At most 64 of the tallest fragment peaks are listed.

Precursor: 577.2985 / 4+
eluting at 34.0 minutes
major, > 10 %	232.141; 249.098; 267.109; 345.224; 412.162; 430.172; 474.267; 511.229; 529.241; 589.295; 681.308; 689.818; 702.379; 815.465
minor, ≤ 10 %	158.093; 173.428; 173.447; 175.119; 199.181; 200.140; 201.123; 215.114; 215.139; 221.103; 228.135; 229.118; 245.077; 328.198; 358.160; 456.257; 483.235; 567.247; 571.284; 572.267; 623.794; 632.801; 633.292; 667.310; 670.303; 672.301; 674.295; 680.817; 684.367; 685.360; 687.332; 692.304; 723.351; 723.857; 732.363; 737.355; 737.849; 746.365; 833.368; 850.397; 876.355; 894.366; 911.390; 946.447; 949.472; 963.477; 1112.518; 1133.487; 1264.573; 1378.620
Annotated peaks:
y1-NH3	158.093
y1	175.119
LN-CO internal	200.140
LD-CO internal	201.123
y2-NH3	215.114
LN internal	228.135
LD internal	229.118
y2	232.141
DE internal	245.077
b2-H2O	249.098
b2	267.109
y3-NH3	328.198
y3	345.224
LDE internal	358.160
b3-H2O	412.162
b3	430.172
y4-H2O	456.257
y4	474.267
b4-H2O	511.229
b4	529.241
b9-H2O^2+	567.247
y5-H2O	571.284
y5-NH3	572.267
y5	589.295
b10-H2O^2+	623.794
b10^2+	632.801
b5-H2O	674.295
b11-H2O^2+	680.817
b11-NH3^2+	681.308
y6-H2O	684.367
b11^2+	689.818
b5	692.304
y6	702.379
b12-H2O^2+	737.355
b12-NH3^2+	737.849
b12^2+	746.365
y7	815.465
b7-H2O	876.355
b7	894.366
b9-H2O	1133.487
b11	1378.620
Best match: EHYVYSDKELNILLDEIGR
Assignment confidence: 99%
Theoretical neutral mass: 2305.1590 Da | Intensity explained: 86% | Backbone bonds with an ion: 14 of 18 | Taxon: Clostridioides difficile | Observed mass: 2305.165 Da | Order taken from the database: E1-H2, S6-D7, K8-L10

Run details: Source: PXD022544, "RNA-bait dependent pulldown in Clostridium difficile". Sample: Clostridioides difficile 630. Experimental condition: strain: 630; material: cell lysate; extract: RNA-bait pull-down eluate (streptavidin beads). The digest was prepared with trypsin. Fragmentation by HCD; spectra measured on Orbitrap Fusion.